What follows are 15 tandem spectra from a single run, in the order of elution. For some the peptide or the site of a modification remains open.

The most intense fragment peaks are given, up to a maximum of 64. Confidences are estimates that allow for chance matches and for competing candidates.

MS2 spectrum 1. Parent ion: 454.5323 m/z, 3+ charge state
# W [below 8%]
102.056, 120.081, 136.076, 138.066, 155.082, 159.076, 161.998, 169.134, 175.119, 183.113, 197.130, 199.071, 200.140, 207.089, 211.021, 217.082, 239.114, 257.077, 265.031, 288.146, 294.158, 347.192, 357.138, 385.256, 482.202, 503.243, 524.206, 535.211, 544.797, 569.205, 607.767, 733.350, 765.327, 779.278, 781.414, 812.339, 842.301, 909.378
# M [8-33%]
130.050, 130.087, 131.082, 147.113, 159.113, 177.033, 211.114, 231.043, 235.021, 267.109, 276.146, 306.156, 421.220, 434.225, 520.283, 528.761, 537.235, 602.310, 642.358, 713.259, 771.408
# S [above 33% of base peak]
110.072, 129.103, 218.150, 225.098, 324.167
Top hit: none found

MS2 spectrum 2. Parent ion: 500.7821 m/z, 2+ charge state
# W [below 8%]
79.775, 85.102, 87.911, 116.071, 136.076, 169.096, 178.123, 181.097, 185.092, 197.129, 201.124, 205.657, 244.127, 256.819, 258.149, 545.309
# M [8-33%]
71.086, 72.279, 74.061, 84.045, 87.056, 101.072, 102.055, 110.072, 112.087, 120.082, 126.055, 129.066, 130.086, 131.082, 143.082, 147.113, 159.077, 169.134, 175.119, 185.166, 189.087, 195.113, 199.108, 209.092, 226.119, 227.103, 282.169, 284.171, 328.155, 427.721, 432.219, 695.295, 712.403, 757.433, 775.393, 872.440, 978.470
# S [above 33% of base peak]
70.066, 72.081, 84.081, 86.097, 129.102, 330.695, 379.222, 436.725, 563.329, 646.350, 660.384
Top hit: AATPPPPPPR
ID confidence: likely
Labelled peaks:
  70.07 imm. P
  74.06 imm. T
  112.09 imm. R-NH3
  143.08 b2
  175.12 y1
  226.12 b3-H2O
  244.13 b3
  282.17 y5^2
  330.70 y6^2
  379.22 y7^2
  563.33 y5
  660.38 y6
  757.43 y7

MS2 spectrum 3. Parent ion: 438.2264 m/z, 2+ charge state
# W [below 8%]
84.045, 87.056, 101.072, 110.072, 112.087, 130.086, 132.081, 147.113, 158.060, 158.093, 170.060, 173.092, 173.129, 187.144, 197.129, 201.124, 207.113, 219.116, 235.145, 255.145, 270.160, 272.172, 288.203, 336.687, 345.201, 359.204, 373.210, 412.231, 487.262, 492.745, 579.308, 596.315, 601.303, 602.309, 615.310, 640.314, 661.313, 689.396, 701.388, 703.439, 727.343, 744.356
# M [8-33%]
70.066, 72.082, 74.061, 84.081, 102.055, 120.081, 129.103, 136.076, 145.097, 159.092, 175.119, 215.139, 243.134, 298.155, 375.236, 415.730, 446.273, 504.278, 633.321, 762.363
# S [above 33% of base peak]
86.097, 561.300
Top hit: LEEESLR
ID confidence: near certain
Labelled peaks:
  84.05 imm. E-H2O
  86.10 imm. L/I
  102.06 imm. E
  112.09 imm. R-NH3
  158.09 y1-NH3
  175.12 y1
  215.14 a2
  243.13 b2
  288.20 y2
  375.24 y3
  504.28 y4
  615.31 y5-H2O
  633.32 y5
  744.36 y6-H2O
  762.36 y6
Another precursor seems to contribute: RPGTPSLNQSPR (3+, m/z 437.24): y2 272.17, y3 359.20, b4 412.23, y4 487.26, b6 596.32, y5 601.30

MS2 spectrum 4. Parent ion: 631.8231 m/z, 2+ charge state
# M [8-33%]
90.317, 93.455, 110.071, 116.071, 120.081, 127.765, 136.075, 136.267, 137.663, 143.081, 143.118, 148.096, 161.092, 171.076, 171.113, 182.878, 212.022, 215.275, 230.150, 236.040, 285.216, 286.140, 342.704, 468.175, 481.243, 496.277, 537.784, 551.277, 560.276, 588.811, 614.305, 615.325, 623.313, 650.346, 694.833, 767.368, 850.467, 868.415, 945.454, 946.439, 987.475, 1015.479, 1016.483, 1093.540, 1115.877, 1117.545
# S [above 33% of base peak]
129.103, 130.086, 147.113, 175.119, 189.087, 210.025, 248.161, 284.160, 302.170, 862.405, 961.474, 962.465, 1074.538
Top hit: no peptide assigned

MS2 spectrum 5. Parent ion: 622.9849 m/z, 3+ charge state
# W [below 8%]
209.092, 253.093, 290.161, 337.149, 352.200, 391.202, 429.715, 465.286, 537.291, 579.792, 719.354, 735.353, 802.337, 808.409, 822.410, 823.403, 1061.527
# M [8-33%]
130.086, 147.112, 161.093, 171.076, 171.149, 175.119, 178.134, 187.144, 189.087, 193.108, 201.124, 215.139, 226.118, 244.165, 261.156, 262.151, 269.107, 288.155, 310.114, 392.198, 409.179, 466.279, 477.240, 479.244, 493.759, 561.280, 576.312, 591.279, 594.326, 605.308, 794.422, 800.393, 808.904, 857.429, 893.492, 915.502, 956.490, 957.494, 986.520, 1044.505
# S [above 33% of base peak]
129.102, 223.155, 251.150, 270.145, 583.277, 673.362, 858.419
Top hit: no confident match

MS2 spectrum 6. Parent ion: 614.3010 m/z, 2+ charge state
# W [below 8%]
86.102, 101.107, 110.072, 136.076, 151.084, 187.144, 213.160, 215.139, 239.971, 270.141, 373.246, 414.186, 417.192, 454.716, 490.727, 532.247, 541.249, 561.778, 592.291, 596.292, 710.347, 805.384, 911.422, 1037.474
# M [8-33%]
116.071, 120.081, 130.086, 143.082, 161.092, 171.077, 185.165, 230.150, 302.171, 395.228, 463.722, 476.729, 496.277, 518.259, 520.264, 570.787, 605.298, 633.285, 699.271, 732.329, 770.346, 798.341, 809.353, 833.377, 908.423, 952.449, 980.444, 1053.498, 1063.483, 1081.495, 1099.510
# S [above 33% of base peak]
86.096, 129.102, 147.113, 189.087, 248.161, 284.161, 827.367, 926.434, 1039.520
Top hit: none found

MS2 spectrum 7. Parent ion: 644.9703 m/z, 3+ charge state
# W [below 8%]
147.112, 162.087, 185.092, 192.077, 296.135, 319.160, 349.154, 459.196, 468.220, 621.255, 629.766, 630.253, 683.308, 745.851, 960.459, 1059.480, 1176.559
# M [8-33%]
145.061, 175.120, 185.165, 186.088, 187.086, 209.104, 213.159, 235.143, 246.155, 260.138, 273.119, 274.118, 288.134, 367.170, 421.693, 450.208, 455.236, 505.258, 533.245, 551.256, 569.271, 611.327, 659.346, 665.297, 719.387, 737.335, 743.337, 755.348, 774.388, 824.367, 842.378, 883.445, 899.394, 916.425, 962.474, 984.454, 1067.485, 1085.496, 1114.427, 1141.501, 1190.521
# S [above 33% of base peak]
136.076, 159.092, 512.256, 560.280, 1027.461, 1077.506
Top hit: no confident match

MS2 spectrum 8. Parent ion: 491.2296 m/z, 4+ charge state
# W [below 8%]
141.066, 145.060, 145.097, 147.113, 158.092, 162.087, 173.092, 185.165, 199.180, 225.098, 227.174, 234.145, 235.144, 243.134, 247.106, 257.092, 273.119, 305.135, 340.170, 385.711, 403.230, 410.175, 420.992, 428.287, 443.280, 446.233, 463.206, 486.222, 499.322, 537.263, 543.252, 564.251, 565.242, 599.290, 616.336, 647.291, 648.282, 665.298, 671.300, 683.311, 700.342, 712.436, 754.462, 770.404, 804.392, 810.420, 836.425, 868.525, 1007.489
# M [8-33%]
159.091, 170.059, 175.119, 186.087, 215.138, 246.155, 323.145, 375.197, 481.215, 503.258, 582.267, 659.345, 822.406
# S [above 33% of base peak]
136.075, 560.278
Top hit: not identified

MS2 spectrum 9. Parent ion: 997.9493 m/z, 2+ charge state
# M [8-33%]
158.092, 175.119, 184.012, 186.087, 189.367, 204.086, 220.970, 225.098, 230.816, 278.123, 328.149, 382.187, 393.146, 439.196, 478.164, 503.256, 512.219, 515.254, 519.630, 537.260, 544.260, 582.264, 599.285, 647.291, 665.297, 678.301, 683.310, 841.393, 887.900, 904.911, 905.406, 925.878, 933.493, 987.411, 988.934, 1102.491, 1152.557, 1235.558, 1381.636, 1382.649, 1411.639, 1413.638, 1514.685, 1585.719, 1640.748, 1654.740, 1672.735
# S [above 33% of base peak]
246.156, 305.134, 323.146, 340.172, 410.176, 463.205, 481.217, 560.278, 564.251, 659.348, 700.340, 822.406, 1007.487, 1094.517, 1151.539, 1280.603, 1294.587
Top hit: no reliable match

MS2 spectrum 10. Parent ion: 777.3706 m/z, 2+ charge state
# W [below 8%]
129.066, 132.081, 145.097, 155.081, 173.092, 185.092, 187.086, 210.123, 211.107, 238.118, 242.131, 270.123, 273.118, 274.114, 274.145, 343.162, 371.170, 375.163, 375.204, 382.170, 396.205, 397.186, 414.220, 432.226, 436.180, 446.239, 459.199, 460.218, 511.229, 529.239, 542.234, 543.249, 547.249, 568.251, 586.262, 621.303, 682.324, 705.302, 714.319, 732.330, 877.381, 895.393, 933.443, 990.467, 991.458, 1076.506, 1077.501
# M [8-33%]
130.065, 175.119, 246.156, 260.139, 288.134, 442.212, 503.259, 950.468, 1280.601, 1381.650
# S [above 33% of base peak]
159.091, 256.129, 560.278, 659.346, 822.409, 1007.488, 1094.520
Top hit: not identified

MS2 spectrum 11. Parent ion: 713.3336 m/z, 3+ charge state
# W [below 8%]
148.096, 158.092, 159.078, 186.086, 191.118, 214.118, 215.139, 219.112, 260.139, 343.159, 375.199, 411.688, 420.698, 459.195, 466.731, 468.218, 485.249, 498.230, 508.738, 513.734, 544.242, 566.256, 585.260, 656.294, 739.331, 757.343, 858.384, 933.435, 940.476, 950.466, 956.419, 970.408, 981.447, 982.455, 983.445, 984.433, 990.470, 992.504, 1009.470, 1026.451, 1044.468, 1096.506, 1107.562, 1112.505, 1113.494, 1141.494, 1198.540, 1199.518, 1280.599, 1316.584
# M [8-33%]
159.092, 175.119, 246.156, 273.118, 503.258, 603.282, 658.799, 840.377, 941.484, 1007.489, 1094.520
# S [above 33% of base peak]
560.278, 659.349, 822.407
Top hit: unidentified

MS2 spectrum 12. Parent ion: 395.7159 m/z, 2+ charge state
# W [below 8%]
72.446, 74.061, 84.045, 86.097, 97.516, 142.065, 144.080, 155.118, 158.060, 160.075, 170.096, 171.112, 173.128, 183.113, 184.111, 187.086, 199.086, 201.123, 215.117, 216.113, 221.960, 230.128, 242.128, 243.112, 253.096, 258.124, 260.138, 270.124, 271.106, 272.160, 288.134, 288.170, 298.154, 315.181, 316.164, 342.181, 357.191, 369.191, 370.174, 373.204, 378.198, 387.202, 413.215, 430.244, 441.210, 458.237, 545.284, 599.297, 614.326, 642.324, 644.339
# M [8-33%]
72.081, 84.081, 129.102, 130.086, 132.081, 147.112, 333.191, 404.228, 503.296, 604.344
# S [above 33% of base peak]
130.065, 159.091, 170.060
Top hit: none found

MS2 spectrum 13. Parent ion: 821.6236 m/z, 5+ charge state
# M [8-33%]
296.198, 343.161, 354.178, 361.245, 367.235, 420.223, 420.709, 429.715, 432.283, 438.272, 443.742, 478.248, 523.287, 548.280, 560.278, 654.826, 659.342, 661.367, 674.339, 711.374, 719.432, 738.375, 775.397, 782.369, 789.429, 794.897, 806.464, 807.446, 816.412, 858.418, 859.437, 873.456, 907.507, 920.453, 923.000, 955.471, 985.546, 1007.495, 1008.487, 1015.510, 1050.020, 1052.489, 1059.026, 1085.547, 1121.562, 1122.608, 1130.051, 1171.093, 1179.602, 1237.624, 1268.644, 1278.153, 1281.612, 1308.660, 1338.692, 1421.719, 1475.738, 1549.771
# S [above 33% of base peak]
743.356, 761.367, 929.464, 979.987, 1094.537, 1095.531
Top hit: unknown

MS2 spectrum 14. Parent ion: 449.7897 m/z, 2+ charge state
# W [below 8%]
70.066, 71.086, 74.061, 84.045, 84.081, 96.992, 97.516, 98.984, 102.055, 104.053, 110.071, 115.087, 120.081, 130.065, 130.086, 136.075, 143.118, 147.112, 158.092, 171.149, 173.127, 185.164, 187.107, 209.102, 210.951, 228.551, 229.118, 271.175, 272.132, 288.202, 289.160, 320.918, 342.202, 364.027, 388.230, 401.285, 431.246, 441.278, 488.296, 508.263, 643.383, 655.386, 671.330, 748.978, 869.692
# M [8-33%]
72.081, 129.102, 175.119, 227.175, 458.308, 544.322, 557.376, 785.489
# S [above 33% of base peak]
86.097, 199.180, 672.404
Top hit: EVLVGILR
ID confidence: very likely
Labelled peaks:
  72.08 imm. V
  84.05 imm. E-H2O
  86.10 imm. L/I
  102.06 a1
  158.09 y1-NH3
  175.12 y1
  199.18 int IL-CO
  227.18 int IL
  229.12 b2
  271.18 y2-NH3
  288.20 y2
  342.20 b3
  401.29 y3
  458.31 y4
  557.38 y5

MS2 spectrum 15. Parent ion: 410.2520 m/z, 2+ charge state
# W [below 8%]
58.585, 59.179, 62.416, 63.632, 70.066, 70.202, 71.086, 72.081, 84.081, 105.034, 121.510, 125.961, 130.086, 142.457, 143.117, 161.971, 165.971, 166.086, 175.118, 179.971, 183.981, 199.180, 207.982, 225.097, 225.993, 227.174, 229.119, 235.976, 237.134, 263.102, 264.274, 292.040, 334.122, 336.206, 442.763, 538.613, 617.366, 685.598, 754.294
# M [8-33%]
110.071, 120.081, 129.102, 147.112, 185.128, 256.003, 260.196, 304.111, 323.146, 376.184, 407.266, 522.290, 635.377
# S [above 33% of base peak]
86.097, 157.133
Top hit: AIDIFLK
ID confidence: toss-up
Labelled peaks:
  84.08 imm. K-NH3
  86.10 imm. L/I
  120.08 imm. F
  129.10 y1-H2O
  130.09 y1-NH3
  147.11 y1
  157.13 a2
  185.13 b2
  229.12 int ID
  260.20 y2
  376.18 int DIF
  407.27 y3
  617.37 y5-H2O
  635.38 y5

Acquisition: The sample is from Arabidopsis thaliana. The study asks which proteins are near the Arabidopsis FRIENDLY (FMT) protein during translation, using TurboID proximity labelling. Seedlings expressing Turbo-FMT or the Turbo-YFP control were labelled with biotin, with or without prior cycloheximide to block translation. Biotinylated proteins were purified and identified by LC-MS/MS. Seedlings grown 8 days in liquid medium, labelled 6 h with 100 µM biotin (optionally 1 h cycloheximide pre-treatment); streptavidin purification of biotinylated proteins, on-bead trypsin digestion; EASY-nLC 1000 with Q Exactive Plus. Sample conditions: material: seedlings; time: 8 days growth, 6 h biotin labelling; medium: liquid medium; extract: streptavidin-purified biotinylated proteins, on-bead trypsin digest. Digested with trypsin. Mass spectrometer used: Q Exactive Plus.